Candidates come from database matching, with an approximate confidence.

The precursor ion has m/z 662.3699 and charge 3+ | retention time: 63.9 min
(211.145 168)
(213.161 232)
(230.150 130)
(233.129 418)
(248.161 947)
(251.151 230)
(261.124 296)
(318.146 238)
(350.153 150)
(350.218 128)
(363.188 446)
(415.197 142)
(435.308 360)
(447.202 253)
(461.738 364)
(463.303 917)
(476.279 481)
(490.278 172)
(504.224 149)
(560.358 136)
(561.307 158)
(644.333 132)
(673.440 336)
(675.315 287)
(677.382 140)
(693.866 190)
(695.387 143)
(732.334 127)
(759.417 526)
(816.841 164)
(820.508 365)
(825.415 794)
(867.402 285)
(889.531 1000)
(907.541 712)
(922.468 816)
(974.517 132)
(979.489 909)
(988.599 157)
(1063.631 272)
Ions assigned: 248.161 y(2) +TK, 363.188 y(3) +D, 825.415 y(6) +YWL, 922.468 y(7) +P, 461.738 y(7)++, 979.489 y(8) +G, 213.161 b(2) +LV, 463.303 b(4) +IH, 560.358 b(5) +P, 673.440 b(6) +L, 820.508 b(7) +F, 907.541 b(8) +S, 1063.631 b(10) +VG, 230.150 y(2)-H2O, 889.531 b(8)-H2O, 988.599 b(9)-H2O, 435.308 a(4), 211.145 int(PL), 233.129 int(PY-CO), 251.151 int(IH), 261.124 int(PY), 318.146 int(GPY), 350.153 int(YW), 350.218 int(VIH), 415.197 int(WLD), 447.202 int(PYW), 504.224 int(GPYW), 675.315 int(PYWLD)
Sequence: LVIHPLFSVGPYWLDTK - 0.99
Monoisotopic mass: 1984.0822 Da
Explained intensity: 81%
Precursor neutral mass: 1984.088 Da
Residues whose order the peaks leave open: L1-V2, I3-H4, Y12-L14, T16-K17

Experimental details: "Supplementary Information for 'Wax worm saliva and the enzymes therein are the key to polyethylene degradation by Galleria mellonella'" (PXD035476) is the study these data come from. Biological source: Galleria mellonella. Experimental condition: material: saliva; time: larva; medium: beeswax. The digest was prepared with trypsin. Tandem mass spectra were obtained on Q Exactive HF.